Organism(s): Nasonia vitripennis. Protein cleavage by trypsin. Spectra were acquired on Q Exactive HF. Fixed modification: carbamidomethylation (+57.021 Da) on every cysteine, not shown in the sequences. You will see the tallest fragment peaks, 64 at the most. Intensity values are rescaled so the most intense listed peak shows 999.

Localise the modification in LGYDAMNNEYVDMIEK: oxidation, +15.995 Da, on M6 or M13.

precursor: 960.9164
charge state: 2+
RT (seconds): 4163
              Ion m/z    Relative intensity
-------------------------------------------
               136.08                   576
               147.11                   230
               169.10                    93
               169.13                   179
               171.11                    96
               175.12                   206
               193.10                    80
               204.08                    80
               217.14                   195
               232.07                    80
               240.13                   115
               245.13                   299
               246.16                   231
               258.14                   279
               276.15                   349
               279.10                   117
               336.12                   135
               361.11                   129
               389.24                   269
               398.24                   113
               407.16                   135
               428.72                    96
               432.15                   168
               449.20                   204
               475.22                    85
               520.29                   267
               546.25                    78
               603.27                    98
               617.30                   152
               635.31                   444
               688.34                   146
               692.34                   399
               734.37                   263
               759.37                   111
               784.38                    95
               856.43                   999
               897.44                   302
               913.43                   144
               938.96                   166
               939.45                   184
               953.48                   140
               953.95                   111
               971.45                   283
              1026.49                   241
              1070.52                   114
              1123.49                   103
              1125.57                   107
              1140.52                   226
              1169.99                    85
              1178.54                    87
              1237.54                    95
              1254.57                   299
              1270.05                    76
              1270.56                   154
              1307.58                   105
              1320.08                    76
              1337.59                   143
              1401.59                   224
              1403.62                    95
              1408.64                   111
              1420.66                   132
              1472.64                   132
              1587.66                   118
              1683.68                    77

The site is M6: LGYDAM[Oxidation]NNEYVDMIEK. The evidence from y5 at 635.31, y7 at 897.44 and y10 at 1254.57 fits M6 and not M13.

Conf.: fairly high
Fragment ions: 136.08 [Y immonium] | 635.31 [y5] | 276.15 [y2] | 897.44 [y7] | 1254.57 [y10] | 258.14 [y2-H2O] | 389.24 [y3] | 520.29 [y4] | 734.37 [y6] | 147.11 [y1] | 1140.52 [y9] | 1401.59 [y11] | 449.20 [b4] | 617.30 [y5-H2O] | 336.12 [int. GYD] | 407.16 [int. NEY] | 1472.64 [y12] | 1587.66 [y13] | 279.10 [int. YD] | 1408.64 [y12-CH4SO] | 1123.49 [y9-NH3] | 603.27 [b6-CH4SO] | 171.11 [b2] | 1237.54 [y10-NH3]
Likely also present: LMVSLCCANRDESFEVDPAAAANDAR (3+), giving 175.12 [y1] | 245.13 [b2] | 246.16 [y2] | 688.34 [y7] | 759.37 [y8] | 856.43 [y9] | 971.45 [y10] | 1070.52 [y11]